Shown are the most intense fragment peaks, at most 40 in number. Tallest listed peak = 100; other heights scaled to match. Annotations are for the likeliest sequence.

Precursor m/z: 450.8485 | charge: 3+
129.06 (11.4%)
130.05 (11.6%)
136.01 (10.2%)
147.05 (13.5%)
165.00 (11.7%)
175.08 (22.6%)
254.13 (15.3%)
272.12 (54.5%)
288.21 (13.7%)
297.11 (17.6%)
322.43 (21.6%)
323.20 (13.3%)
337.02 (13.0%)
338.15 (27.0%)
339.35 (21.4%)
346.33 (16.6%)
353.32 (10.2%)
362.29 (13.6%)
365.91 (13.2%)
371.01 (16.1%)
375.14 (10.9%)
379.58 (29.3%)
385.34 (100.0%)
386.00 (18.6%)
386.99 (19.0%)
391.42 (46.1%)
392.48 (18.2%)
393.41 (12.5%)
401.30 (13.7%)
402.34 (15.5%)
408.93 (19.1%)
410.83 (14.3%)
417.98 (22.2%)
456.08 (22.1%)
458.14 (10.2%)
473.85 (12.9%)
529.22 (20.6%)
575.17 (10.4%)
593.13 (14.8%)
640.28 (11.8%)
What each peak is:
175.08  y1
272.12  y2
346.33  y5++
575.17  y9++
254.13  y2-H2O
Plausible peptides: {"GGSSEELHDS(ph)PR": 0.98}
Elemental formula: C50H80N17O25P | Precursor error: -0.9 ppm | Cleavages seen: 4 of 11 | Source protein: Hepatoma-derived growth factor-related protein 2 (Hdgfl2, Q3UMU9) | Measured neutral mass: 1349.524 Da | Order not shown by the fragments: G1-S3, S4-L7, H8-S10

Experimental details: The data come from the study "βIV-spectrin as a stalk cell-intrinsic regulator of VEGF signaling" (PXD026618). Sampled organism(s): Mus musculus. Sample conditions: material: endothelial cells; extract: phosphopeptide enrichment, TiO2. The instrument was Orbitrap Fusion Lumos. Fragment m/z values are accurate only to about 0.5.